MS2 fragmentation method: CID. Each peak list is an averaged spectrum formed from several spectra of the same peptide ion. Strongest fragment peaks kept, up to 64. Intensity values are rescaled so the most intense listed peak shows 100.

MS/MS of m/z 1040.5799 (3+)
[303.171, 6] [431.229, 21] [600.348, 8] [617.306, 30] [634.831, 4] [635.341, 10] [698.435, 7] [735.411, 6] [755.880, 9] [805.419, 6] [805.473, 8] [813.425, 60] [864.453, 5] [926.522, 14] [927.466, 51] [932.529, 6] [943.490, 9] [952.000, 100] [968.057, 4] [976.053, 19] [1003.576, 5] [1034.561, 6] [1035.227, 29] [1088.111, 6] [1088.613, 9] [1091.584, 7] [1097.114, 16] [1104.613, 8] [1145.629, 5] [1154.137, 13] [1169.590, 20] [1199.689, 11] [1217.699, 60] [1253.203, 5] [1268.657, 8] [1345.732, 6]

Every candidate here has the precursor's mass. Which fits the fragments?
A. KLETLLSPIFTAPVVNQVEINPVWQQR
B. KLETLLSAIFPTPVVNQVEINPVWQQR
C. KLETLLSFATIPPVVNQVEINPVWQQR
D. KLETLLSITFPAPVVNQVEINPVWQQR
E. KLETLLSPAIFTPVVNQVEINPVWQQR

C, i.e. KLETLLSFATIPPVVNQVEINPVWQQR. Per candidate, the matched b and y ions number 16 for A, 16 for B, 21 for C, 16 for D and 16 for E.

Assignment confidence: almost certain
Fragment assignments: 952.000 is y16^2; 1217.699 is b11; 813.425 is y6; 927.466 is y7; 617.306 is y4; 431.229 is y3; 1169.590 is y9; 976.053 is b18^2; 1097.114 is b20^2; 926.522 is b17^2; 1154.137 is b21^2; 1199.689 is b11-H2O; 635.341 is int(PPVVNQ); 943.490 is y16-NH3^2; 755.880 is y12^2; 1088.613 is b20-H2O^2 13C; 805.473 is b15^2; 600.348 is b11-H2O^2; 1268.657 is y10; 1104.613 is b10; 698.435 is b6; 805.419 is y13^2; 932.529 is b8; 1034.561 is parent-H2O^3; 1088.111 is b20-H2O^2; 303.171 is y2; 1145.629 is b21-NH3^2; 1003.576 is b9; 634.831 is y10^2